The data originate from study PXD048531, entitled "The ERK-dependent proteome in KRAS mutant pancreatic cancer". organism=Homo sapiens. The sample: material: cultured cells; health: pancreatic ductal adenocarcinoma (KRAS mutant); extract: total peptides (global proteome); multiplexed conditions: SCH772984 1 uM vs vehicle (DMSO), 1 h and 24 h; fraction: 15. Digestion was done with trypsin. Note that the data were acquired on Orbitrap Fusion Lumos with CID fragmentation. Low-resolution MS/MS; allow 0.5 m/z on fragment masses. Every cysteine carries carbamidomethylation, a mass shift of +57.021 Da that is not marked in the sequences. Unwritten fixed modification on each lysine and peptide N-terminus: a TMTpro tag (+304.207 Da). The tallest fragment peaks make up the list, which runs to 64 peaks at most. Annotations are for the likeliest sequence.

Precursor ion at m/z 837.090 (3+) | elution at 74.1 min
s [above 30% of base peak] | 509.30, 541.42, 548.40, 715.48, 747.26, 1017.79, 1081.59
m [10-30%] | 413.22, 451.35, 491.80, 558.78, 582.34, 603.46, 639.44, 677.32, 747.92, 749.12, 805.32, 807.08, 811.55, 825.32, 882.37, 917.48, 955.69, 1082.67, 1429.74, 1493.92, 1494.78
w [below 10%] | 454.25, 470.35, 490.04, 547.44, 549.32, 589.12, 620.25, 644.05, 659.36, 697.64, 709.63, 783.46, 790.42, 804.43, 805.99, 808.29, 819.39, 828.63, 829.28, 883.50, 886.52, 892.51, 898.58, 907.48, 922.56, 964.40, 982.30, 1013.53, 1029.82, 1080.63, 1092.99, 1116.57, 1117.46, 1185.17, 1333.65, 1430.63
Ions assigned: {"y(1)": 451.35, "y(2)": 582.34, "y(3)": 639.44, "y(5)": 783.46, "y(6)": 898.58, "y(7)": 1013.53, "y(8)++": 589.12, "b(5)": 907.48, "b(6)++": 490.04, "b(8)++": 603.46, "b(9)": 1333.65, "b(10)++": 749.12, "b(15)++": 964.40, "b(4)-H2O": 790.42, "b(15)-H2O++": 955.69}
First choice: M[Oxidation]QEVVANLQYDDGSGMK
Match probability: 90%
Modifications: oxidation on M1; Monoisotopic mass: 2508.2486 Da; Matched intensity: 17%; Cleavages seen: 10 of 16; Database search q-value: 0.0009; Protein match: DNA damage-binding protein 1 (DDB1, Q16531); Protein positions: 1105-1121; Organism: Homo sapiens; Precursor neutral mass: 2508.248 Da; Order taken from the database: M1-V5, N7-L8, G13-S14